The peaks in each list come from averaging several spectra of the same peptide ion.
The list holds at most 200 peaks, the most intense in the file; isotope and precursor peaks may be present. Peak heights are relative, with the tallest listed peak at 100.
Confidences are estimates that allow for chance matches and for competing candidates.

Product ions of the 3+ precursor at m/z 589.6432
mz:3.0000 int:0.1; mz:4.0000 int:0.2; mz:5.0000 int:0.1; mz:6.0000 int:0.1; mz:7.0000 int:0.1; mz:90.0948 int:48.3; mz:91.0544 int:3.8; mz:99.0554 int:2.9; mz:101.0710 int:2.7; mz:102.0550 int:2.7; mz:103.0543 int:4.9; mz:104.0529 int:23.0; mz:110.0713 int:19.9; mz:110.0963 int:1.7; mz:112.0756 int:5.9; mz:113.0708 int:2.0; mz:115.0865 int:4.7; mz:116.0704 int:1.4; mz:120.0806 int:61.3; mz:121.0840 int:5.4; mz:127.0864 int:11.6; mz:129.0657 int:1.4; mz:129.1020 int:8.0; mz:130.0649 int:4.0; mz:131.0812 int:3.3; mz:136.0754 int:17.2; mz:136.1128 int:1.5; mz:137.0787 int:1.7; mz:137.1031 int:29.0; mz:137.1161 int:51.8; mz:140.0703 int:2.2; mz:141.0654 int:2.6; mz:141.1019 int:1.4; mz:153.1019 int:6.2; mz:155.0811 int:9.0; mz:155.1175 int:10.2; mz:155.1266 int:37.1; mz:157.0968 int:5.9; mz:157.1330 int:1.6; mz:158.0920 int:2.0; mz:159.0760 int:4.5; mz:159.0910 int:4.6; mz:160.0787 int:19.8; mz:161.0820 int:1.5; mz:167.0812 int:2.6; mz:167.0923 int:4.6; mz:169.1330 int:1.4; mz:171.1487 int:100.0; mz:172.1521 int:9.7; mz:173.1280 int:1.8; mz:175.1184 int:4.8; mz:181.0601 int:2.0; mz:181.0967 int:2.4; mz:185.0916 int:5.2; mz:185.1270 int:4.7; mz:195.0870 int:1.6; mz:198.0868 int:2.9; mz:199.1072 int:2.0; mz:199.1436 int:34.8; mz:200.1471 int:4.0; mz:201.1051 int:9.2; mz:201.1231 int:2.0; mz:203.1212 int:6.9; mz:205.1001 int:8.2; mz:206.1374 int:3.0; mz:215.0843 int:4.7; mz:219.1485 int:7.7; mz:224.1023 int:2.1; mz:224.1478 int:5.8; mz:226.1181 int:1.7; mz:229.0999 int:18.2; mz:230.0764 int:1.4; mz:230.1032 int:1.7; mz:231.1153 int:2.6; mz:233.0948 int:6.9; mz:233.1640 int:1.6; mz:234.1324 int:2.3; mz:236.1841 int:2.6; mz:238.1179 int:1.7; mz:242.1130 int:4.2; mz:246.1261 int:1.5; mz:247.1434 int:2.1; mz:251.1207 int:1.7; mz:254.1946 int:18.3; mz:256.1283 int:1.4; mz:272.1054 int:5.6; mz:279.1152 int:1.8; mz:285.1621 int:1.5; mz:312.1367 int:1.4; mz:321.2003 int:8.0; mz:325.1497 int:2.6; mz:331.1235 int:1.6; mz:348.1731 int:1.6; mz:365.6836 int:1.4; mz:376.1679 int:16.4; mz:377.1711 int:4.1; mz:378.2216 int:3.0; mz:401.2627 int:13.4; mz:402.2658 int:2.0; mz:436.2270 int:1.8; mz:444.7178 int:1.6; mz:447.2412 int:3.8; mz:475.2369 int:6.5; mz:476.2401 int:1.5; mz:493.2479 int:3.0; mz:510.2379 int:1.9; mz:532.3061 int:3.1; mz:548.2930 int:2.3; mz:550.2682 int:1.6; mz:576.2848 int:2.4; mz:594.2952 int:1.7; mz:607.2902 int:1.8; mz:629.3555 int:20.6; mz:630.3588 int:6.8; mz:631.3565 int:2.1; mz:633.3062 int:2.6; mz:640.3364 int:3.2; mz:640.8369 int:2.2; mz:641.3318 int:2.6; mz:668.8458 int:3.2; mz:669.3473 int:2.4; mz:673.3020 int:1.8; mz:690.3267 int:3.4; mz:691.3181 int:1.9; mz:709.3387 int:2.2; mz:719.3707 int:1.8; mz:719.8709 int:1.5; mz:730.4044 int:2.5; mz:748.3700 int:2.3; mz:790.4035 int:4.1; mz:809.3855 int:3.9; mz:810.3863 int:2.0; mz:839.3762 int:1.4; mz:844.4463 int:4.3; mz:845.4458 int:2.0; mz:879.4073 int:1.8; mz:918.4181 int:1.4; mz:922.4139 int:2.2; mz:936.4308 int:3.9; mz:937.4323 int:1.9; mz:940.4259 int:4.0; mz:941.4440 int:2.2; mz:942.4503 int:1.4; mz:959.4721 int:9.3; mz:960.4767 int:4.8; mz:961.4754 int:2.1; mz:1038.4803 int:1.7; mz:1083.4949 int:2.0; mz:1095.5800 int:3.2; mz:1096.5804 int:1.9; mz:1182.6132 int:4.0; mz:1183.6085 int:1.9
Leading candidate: VVMTGPSK(+8.01)DNTPMFVK(+8.01) (0.99)
Modified residues: a heavy SILAC label on K8 and a heavy SILAC label on K16; Calculated monoisotopic mass: 1765.9078 Da; Bond coverage: 14 of 15; Taxon: Escherichia coli; Residues the ladder does not order: none
Marked peaks: a2 (171.1487), imm(F) (120.0806), y1-H2O (137.1161), y1 (155.1266), b2 (199.1436), imm(M) (104.0529), y5 (629.3555), y2 (254.1946), int. PM (229.0999), int. PMF (376.1679), y3 (401.2627), int. GP-CO (127.0864), a2 isotope (172.1521), y8 (959.4721), int. PM-CO (201.1051), int. GP (155.0811), int. MT-CO (205.1001), int. PSK(+8.01) (321.2003), int. FV-CO (219.1485), int. VM-CO (203.1212), int. MT (233.0948), y5 isotope (630.3588), int. PMFV (475.2369), int. PS-CO (157.0968), int. SK(+8.01) (224.1478), imm(F) isotope (121.0840), int. PS (185.0916), y8 isotope (960.4767), int. MT-H2O (215.0843), int. TG (159.0760), y7 (844.4463), int. GPS (242.1130), int. PMF isotope (377.1711), b2 isotope (200.1471), y10 (1182.6132), int. TG-CO (131.0812), y11^2+ (640.3364), y9 (1095.5800), y12^2+ (668.8458), y4 (532.3061), int. SK(+8.01)-H2O (206.1374), int. GPSK(+8.01) (378.2216), int. TG-H2O (141.0654), int. PS-H2O (167.0812), y2-H2O (236.1841), int. VM (231.1153), y11^2+ 2nd isotope (641.3318), y6 (730.4044), int. TP-H2O (181.0967), y12^2+ isotope (669.3473), y9^2+ (548.2930), y11^2+ isotope (640.8369), int. GPS-H2O (224.1023), y5 2nd isotope (631.3565), int. FV (247.1434), y8 2nd isotope (961.4754), y7 isotope (845.4458), int. TP (199.1072), y3 isotope (402.2658), y10 isotope (1183.6085), y9 isotope (1096.5804), int. PSK(+8.01)D (436.2270), y13^2+ (719.3707), int. MF (279.1152), int. TGP-H2O (238.1179), int. PM isotope (230.1032), int. MF-CO (251.1207), int. DNT (331.1235), int. PSK(+8.01)DN (550.2682), y13^2+ isotope (719.8709), int. PMFV isotope (476.2401), int. DN (230.0764), int. TGP (256.1283)

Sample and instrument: The sample originates from Escherichia coli. Spectra were acquired by HCD fragmentation.